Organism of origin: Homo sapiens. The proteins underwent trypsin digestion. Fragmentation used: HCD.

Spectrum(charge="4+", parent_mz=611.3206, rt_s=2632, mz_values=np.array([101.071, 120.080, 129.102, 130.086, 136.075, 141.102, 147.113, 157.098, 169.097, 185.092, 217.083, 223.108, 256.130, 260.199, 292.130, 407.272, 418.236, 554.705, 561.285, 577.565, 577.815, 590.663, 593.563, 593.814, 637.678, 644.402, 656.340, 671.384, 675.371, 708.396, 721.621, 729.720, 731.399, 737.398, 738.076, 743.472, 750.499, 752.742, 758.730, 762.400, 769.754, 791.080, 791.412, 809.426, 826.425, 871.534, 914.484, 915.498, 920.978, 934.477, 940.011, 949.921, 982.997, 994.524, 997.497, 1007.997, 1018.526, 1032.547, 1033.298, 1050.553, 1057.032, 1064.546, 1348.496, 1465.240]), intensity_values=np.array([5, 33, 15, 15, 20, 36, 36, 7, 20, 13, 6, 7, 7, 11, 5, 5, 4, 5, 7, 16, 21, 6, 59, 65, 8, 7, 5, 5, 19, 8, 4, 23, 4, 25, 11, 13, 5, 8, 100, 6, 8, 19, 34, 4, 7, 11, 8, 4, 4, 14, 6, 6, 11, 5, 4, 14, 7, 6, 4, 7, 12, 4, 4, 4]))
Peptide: APSYLEISSM(ox)RRILDSAEFIK [strong, 90%]
PTMs: oxidation on M10 | Molecular formula: C108H176N28O34S | Matched intensity: 63% | Bonds covered: 9 of 20 | Protein: General transcription factor II-I (GTF2I, P78347) | Location: 917-937 | Taxon: Homo sapiens | Order taken from the database: E6-S8, S9-E18
Annotated peaks:
imm(F) 120.080
y1-H2O+ 129.102
y1-NH3+ 130.086
imm(Y) 136.075
a2+ 141.102
y1+ 147.113
int PS-CO 157.098
b2+ 169.097
int PS 185.092
b3+ 256.130
y2+ 260.199
y3+ 407.272
y20++++ 593.563
y20++++ 13C 593.814
y16+++ 637.678
y17+++ 675.371
y18+++ 729.720
y19+++ 758.730
y20+++ 791.080
y13++ 791.412
y14-NH3++ 826.425
b18++ 1018.526